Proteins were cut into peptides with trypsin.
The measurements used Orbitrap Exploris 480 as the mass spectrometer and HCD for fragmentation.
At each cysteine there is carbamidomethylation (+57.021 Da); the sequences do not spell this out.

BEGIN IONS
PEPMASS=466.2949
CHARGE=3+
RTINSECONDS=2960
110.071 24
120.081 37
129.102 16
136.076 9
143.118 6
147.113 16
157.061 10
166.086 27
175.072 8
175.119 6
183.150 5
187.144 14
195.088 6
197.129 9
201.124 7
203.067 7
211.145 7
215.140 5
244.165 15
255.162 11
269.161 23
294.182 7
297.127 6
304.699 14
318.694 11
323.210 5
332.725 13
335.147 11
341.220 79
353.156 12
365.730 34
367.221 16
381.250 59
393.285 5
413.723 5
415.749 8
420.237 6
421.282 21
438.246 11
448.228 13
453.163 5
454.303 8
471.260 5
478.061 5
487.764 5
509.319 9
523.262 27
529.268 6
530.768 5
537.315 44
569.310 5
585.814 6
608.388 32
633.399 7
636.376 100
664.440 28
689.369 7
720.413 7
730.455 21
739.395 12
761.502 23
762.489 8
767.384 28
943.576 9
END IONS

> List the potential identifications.
PSRPVVPPLIPPK
Match confidence: 99%
Could also be: none found

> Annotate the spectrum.
147.113: y1, 244.165: y2, 341.220: y3, 454.303: y4, 664.440: y6, 332.725: y6++, 381.250: y7++, 438.246: b4, 537.315: b5, 269.161: b5++, 318.694: b6++, 367.221: b7++, 415.749: b8++, 943.576: b9, 129.102: y1-H2O, 323.210: y3-H2O, 420.237: b4-H2O, 509.319: a5, 183.150: int. PL-CO, 197.129: int. PV, 211.145: int. PL, 294.182: int. VPP, 421.282: int. PPLI

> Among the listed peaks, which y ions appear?
y1, y2, y3, y4, y6 and y7.

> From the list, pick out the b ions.
b4, b5, b6, b7, b8 and b9.